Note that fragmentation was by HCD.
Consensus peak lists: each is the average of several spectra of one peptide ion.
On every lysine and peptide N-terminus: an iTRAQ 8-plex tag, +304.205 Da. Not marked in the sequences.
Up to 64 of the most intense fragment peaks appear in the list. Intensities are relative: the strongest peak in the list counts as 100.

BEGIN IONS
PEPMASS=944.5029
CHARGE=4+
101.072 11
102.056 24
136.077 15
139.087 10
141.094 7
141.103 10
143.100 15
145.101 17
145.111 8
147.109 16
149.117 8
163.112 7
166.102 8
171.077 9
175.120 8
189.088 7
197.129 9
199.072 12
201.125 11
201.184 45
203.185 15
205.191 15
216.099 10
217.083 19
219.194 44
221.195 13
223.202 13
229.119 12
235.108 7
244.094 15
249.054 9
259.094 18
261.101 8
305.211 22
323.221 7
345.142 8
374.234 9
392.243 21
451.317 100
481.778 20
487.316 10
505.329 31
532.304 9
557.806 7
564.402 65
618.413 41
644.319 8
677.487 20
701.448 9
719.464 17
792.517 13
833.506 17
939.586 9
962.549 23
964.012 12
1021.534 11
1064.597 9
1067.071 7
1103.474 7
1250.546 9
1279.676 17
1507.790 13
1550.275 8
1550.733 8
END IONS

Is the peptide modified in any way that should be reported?
The answer is no.

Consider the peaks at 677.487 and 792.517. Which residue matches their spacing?
A gap of 115.030 fits aspartate (D), residue mass 115.027.

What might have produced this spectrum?
1) SLLTNETSELDLLDQRPFDQTDFDILK, 0.99

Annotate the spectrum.
- 101.072: immonium Q
- 102.056: immonium E
- 171.077: int TS-H2O
- 189.088: int TS
- 199.072: int SE-H2O
- 201.125: int LD-CO
- 216.099: int TN
- 217.083: int SE
- 229.119: int LD
- 244.094: int NE
- 305.211: whole tag
- 345.142: int TNE
- 392.243: b1
- 451.317: y1
- 487.316: b2-H2O
- 505.329: b2
- 564.402: y2
- 618.413: b3
- 677.487: y3
- 701.448: b4-H2O
- 719.464: b4
- 792.517: y4
- 833.506: b5
- 939.586: y5
- 962.549: b6
- 964.012: y13++
- 1021.534: y14++
- 1067.071: b16++
- 1279.676: b9
- 1507.790: b11